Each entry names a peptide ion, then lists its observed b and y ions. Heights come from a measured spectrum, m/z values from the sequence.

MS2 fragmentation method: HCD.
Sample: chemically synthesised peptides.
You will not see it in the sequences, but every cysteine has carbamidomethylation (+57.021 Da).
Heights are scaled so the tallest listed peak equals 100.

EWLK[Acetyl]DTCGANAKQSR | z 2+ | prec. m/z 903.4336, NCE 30
175.119,11 <y1> / 262.151,25 <y2> / 316.129,61 <b2> / 390.210,37 <y3> / 429.213,15 <b3> / 518.305,24 <y4> /
546.764,11 <y10^2> / 589.342,19 <y5> / 599.319,9 <b4> / 604.278,8 <y11^2> / 689.331,45 <y12^2> / 703.385,28 <y6> /
714.346,3 <b5> / 745.873,58 <y13^2> / 774.422,12 <y7> / 815.393,2 <b6> / 831.443,49 <y8> / 838.912,13 <y14^2> /
975.424,3 <b7> / 991.474,41 <y9> / 1092.521,75 <y10> / 1207.548,100 <y11> / 1288.563,3 <b11> / 1377.654,43 <y12> /
1490.738,12 <y13>

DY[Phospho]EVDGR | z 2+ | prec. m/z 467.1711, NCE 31
175.119,18 <y1> / 232.140,100 <y2> / 347.167,67 <y3> / 359.064,47 <b2> / 446.236,52 <y4> / 488.106,29 <b3> /
575.278,76 <y5> / 818.308,8 <y6>

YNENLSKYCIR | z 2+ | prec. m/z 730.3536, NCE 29
278.114,45 <b2> / 407.156,15 <b3> / 413.716,1 <y6^2> / 470.258,6 <y7^2> / 521.199,12 <b4> / 527.279,8 <y8^2> /
591.800,21 <y9^2> / 611.297,2 <y4> / 634.283,10 <b5> / 648.822,29 <y10^2> / 739.392,36 <y5> / 826.424,100 <y6> /
939.508,36 <y7> / 1053.551,49 <y8> / 1182.594,42 <y9> / 1296.636,6 <y10>

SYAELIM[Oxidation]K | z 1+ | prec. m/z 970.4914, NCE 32
251.103,15 <b2> / 294.148,61 <y2> / 322.140,35 <b3> / 407.232,46 <y3> / 451.182,97 <b4> / 520.316,26 <y4> /
564.266,100 <b5> / 649.359,21 <y5> / 677.350,24 <b6>

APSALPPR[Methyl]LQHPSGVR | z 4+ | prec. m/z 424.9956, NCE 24
169.097,15 <b2> / 256.129,6 <b3> / 258.150,47 <y5^2> / 331.209,2 <y3> / 402.740,7 <b8^2> / 418.241,9 <y4> /
419.911,58 <y11^3> / 440.250,2 <b5> / 447.251,3 <y8^2> / 457.605,23 <y12^3> / 481.284,8 <y13^3> / 510.295,58 <y14^3> /
515.294,15 <y5> / 537.303,5 <b6> / 542.646,18 <y15^3> / 580.836,10 <y10^2> / 591.841,3 <b11^2> / 629.362,100 <y11^2> /
685.904,12 <y12^2> / 721.423,5 <y13^2> / 764.939,6 <y14^2>

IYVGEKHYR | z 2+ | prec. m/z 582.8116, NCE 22
175.119,9 <y1> / 277.155,57 <b2> / 338.182,9 <y2> / 376.223,10 <b3> / 395.204,10 <y6^2> / 444.738,100 <y7^2> /
475.241,27 <y3> / 526.270,52 <y8^2> / 562.287,9 <b5> / 603.336,13 <y4> / 690.382,11 <b6> / 732.379,7 <y5> /
789.400,49 <y6> / 888.469,54 <y7> / 990.504,6 <b8> / 1051.532,3 <y8>

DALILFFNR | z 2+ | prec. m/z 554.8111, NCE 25
175.119,2 <y1> / 187.071,21 <b2> / 289.162,4 <y2> / 300.155,85 <b3> / 348.695,1 <y5^2> / 405.237,2 <y6^2> /
413.239,33 <b4> / 436.230,16 <y3> / 461.779,3 <y7^2> / 526.324,7 <b5> / 583.299,54 <y4> / 673.392,2 <b6> /
696.383,100 <y5> / 809.467,40 <y6> / 922.551,5 <y7>

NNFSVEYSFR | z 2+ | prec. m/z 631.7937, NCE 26
175.119,3 <y1> / 229.093,59 <b2> / 322.187,4 <y2> / 376.162,29 <b3> / 409.219,11 <y3> / 463.194,4 <b4> /
517.751,3 <y8^2> / 572.283,26 <y4> / 701.325,57 <y5> / 800.394,43 <y6> / 887.426,100 <y7> / 1034.494,57 <y8> /
1148.537,1 <y9>